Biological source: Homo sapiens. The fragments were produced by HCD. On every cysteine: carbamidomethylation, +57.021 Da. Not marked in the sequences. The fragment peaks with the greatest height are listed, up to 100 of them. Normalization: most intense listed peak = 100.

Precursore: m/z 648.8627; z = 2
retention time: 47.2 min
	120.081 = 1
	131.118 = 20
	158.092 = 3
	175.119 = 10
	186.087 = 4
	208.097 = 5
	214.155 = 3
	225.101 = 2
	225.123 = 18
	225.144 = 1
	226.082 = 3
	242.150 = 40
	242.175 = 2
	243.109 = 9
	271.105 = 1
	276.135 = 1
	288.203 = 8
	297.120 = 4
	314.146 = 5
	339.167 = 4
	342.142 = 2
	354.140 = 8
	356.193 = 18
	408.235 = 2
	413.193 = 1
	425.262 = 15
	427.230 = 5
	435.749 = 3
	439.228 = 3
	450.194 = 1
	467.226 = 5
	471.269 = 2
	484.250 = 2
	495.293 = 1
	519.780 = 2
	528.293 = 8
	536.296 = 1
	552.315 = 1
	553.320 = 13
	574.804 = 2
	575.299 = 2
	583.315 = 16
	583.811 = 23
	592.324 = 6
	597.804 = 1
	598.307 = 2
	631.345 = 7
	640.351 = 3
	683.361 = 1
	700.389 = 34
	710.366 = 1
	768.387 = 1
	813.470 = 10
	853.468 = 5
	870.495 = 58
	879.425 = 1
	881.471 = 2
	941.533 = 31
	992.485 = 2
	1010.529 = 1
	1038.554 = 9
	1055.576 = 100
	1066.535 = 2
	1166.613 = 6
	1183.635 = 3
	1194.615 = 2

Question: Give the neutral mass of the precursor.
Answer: 1295.711 Da, from (m/z − 1.00728) × 2.

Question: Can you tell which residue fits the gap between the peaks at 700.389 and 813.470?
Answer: Observed difference: 113.081. Matching residue: leucine or isoleucine (L/I). Residue mass: 113.084.

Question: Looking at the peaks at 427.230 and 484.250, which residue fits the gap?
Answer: That is a gap of 57.020, so it matches glycine (G) (residue mass 57.021).

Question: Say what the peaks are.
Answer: 175.12 [y1 +R], 288.20 [y2 +L], 425.26 [y3 +H], 553.32 [y4 +Q], 700.39 [y5 +F], 813.47 [y6 +L], 870.50 [y7 +G], 435.75 [y7++], 941.53 [y8 +A], 471.27 [y8++], 1055.58 [y9 +N], 528.29 [y9++], 1183.64 [y10 +Q], 592.32 [y10++], 242.15 [b2 +IQ], 356.19 [b3 +N], 427.23 [b4 +A], 484.25 [b5 +G], 158.09 [y1-NH3], 408.24 [y3-NH3], 536.30 [y4-NH3], 683.36 [y5-NH3], 853.47 [y7-NH3], 1038.55 [y9-NH3], 519.78 [y9-NH3++], 1166.61 [y10-NH3], 583.81 [y10-NH3++], 225.12 [b2-NH3], 339.17 [b3-NH3], 467.23 [b5-NH3], 214.16 [a2], 640.35 [precursor-NH3++], 186.09 [internal NA], 243.11 [internal QN], 276.14 [internal FQ], 314.15 [internal QNA], 413.19 [internal FQH], 120.08 [immonium F]

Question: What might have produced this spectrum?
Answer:
- IQNAGLFQHLR (prob. 0.99)

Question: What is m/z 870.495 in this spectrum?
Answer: m/z 870.495 represents y7, namely the last 7 residues (GLFQHLR), charge 1+.